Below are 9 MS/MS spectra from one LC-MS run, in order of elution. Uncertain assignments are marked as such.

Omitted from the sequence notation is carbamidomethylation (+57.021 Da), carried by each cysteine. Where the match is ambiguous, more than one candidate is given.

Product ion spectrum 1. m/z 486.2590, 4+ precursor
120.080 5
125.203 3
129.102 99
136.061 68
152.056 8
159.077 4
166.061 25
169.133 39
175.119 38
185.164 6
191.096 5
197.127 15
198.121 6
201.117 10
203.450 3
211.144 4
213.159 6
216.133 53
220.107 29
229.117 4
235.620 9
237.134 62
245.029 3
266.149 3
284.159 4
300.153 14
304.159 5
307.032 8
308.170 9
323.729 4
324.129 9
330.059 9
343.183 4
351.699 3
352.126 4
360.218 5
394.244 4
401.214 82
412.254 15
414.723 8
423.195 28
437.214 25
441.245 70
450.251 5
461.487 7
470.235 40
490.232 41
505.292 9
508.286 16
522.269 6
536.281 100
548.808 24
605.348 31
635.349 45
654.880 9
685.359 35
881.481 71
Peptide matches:
1. VHADLVISKPVSKS(ph)PER - near certain, 99%
Share of listed intensity explained: 74% | Taxon: Homo sapiens
Fragment matches:
175.12	y1
304.16	y2
401.21	y3
490.23	y8^2
461.49	y16^4
237.13	b2
308.17	b3
423.20	b4
536.28	b5
635.35	b6
470.24	y4-98
235.62	y4-98^2
685.36	y6-98
343.18	y6-98^2
881.48	y8-98
441.25	y8-98^2
505.29	y9-98^2
548.81	y10-98^2
605.35	y11-98^2
654.88	y12-98^2
508.29	a5
169.13	int PV-28
185.16	int LV-28
197.13	int PV
198.12	int SK-18
213.16	int LV
216.13	int SK
229.12	int DL
266.15	int PVS-18
284.16	int PVS
300.15	int ADL
324.13	int HAD
412.25	int SKPV
437.21	int HADL

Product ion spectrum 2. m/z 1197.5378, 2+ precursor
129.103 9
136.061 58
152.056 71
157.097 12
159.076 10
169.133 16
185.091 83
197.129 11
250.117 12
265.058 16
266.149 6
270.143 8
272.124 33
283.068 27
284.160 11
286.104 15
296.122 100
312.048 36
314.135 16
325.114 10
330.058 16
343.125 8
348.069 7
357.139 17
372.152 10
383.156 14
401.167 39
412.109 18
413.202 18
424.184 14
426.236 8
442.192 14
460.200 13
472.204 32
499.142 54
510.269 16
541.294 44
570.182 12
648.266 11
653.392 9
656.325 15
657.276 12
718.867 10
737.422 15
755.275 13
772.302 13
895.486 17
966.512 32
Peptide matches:
1. VGDSTPVSEKPVSAAVDANASES(ph)P - very likely, 90%
Share of listed intensity explained: 53% | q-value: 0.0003 | Taxon: Homo sapiens
Fragment matches:
283.07	y2
412.11	y3
499.14	y4
570.18	y5
755.28	y7
157.10	b2
272.12	b3
460.20	b5
656.33	b7
185.09	y2-98
265.06	y2-18
314.14	y3-98
401.17	y4-98
472.20	y5-98
657.28	y7-98
772.30	y8-98
442.19	b5-18
129.10	a2
159.08	int SA
169.13	int PV-28
197.13	int PV
266.15	int PVS-18
284.16	int PVS
372.15	int DANA
413.20	int PVSE
426.24	int PVSAA
541.29	int PVSEK

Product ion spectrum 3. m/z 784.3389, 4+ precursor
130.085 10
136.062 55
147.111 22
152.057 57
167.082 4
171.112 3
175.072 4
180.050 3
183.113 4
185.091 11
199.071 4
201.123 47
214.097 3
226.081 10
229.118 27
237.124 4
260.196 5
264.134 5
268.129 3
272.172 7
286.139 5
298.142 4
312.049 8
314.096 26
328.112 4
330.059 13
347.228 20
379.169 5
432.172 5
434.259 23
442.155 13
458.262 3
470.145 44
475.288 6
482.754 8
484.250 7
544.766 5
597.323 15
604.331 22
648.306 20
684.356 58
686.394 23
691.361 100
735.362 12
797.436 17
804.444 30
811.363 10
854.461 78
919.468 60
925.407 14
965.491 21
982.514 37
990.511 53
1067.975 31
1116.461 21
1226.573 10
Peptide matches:
1. VES(ph)EESGDEEGKKHSS(ph)GIVADLSEQSLK - long shot, 20%
2. VES(ph)EESGDEEGKKHS(ph)SGIVADLSEQSLK - long shot, 20%
3. VESEES(ph)GDEEGKKHSS(ph)GIVADLSEQSLK - long shot, 15%
4. VES(ph)EES(ph)GDEEGKKHSSGIVADLSEQSLK - long shot, 10%
5. something else - long shot, 35%
Positional isomers that this scan does not fully resolve.
Fragment matches for the first candidate:
147.11	y1
260.20	y2
347.23	y3
475.29	y4
604.33	y5
691.36	y6
804.44	y7
919.47	y8
990.51	y9
229.12	b2
130.09	y1-17
458.26	y4-17
298.14	b3-98
201.12	a2
286.14	int VAD
432.17	int SEQS

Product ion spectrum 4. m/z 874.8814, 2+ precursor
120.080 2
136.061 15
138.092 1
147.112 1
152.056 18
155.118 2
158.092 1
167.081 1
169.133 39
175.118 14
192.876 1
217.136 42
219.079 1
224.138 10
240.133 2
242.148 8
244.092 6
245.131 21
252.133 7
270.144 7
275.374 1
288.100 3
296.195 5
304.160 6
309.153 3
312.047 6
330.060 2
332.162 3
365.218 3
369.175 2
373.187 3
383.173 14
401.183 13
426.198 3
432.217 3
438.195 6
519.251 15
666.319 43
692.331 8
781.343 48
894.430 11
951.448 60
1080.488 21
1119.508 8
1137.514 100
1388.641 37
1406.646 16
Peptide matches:
1. IMSS(ph)IGEGIDFSQER - very likely, 90%
2. IMS(ph)SIGEGIDFSQER - long shot, 10%
Positional isomers that this scan does not fully resolve.
Share of listed intensity explained: 68% | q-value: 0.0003 | Taxon: Homo sapiens
Fragment matches for the first candidate:
175.12	y1
304.16	y2
432.22	y3
519.25	y4
666.32	y5
781.34	y6
894.43	y7
951.45	y8
1080.49	y9
1137.51	y10
245.13	b2
332.16	b3
158.09	y1-17
1119.51	y10-18
1406.65	y13-98
401.18	b4-98
217.14	a2
219.08	int MS
244.09	int GEG
120.08	immonium F

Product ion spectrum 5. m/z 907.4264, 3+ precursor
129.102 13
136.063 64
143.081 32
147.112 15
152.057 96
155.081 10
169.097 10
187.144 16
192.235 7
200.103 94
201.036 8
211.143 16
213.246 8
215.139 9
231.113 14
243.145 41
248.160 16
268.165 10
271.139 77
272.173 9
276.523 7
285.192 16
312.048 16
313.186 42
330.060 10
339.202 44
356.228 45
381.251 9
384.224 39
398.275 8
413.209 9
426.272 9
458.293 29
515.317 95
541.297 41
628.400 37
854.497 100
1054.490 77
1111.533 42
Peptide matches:
1. AAGALLTEGEACHMSLSS(ph)PELGPLTK - toss-up, 45%
2. AAGALLTEGEACHMSLS(ph)SPELGPLTK - long shot, 20%
3. AAGALLTEGEACHMS(ph)LSSPELGPLTK - long shot, 15%
4. something else - long shot, 20%
Positional isomers that this scan does not fully resolve.
Taxon: Homo sapiens
Fragment matches for the first candidate:
147.11	y1
248.16	y2
458.29	y4
515.32	y5
628.40	y6
854.50	y8
143.08	b2
200.10	b3
271.14	b4
384.22	b5
129.10	y1-18
1054.49	b21-98^2
243.15	a4
356.23	a5
155.08	int GP
187.14	int LT-28
211.14	int PL
215.14	int LT
268.17	int LGP
313.19	int AGAL
381.25	int LGPL

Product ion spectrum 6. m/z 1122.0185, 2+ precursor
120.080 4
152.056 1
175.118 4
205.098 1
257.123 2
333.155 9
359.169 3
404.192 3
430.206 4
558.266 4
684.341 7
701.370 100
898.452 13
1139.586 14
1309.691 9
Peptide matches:
1. FGQAATMEGIGAIGGT(ph)PPAFNR - very likely, 90%
Share of listed intensity explained: 97% | Taxon: Homo sapiens
Fragment matches:
175.12	y1
701.37	y6
205.10	b2
333.16	b3
404.19	b4
684.34	y6-17
898.45	y9-98
1139.59	y12-98
1309.69	y14-98
558.27	b6-18
257.12	int GQA
430.21	int PAFN
120.08	immonium F

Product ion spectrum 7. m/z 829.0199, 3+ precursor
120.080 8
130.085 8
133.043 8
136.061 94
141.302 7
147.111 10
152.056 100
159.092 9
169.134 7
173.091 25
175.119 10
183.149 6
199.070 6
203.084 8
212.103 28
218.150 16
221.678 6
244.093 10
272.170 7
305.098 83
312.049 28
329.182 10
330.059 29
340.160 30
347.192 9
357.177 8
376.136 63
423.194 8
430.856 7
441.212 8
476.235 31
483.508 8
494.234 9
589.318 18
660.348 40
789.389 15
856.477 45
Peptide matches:
1. (ac)-MMATPNQTACNAES(ph)PVALEEAK - very likely, 85%
2. something else - long shot, 15%
Share of listed intensity explained: 49% | Taxon: Homo sapiens
Fragment matches:
147.11	y1
218.15	y2
347.19	y3
476.24	y4
589.32	y5
856.48	y8
305.10	b2
376.14	b3
130.09	y1-17
329.18	y3-18
173.09	int AT
203.08	int MA
212.10	int PN
340.16	int PNQ
441.21	int TPNQ
133.04	immonium C(cam)

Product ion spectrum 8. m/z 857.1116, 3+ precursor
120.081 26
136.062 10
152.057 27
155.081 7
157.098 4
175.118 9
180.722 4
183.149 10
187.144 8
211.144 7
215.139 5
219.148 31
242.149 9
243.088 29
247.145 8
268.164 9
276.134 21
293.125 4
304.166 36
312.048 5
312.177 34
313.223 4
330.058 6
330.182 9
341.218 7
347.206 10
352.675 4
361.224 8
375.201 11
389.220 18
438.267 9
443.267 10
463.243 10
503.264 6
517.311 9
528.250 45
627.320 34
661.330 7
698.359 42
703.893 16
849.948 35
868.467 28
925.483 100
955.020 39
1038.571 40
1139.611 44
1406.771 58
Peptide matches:
1. VFGALGPIGPSS(ph)PGLTLGGLAVSEHR - likely, 80%
2. VFGALGPIGPS(ph)SPGLTLGGLAVSEHR - long shot, 15%
Positional isomers that this scan does not fully resolve.
Taxon: Homo sapiens
Fragment matches for the first candidate:
175.12	y1
312.18	y2
528.25	y4
627.32	y5
698.36	y6
868.47	y8
925.48	y9
463.24	y9^2
1038.57	y10
1139.61	y11
1406.77	y14
703.89	y14^2
247.15	b2
304.17	b3
375.20	b4
219.15	a2
347.21	a4
155.08	int GP
183.15	int PI-28
187.14	int LT-28
211.14	int PI
215.14	int LT
242.15	int GAL
268.16	int LGP
276.13	int FGA
341.22	int LGGL
389.22	int FGAL
120.08	immonium F

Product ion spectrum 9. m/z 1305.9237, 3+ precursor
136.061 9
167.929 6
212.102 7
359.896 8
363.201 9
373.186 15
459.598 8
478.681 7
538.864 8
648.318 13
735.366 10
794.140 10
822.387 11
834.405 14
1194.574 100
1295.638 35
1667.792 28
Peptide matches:
1. GQYYGGS(ph)LPNVNQIGSGTM(ox)DLPFQTPFQSSGLDTSR - long shot, 15%
2. GQYYGGSLPNVNQIGS(ph)GTM(ox)DLPFQTPFQSSGLDTSR - long shot, 10%
3. GQYY(ph)GGSLPNVNQIGSGTM(ox)DLPFQTPFQSSGLDTSR - long shot, 10%
4. GQY(ph)YGGSLPNVNQIGSGTM(ox)DLPFQTPFQSSGLDTSR - long shot, 10%
5. something else - toss-up, 55%
Positional isomers that this scan does not fully resolve.
Fragment matches for the first candidate:
363.20	y3
648.32	y6
735.37	y7
822.39	y8
1194.57	y11
1295.64	y12
1667.79	y15
834.41	y15^2
212.10	int PN
373.19	int PFQ

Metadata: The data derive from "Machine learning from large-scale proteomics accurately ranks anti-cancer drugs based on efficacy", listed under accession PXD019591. Source species: Homo sapiens. The sample: material: cancer cell line. Enzyme used for proteolysis: trypsin. Tandem mass spectra were obtained on Q Exactive Plus.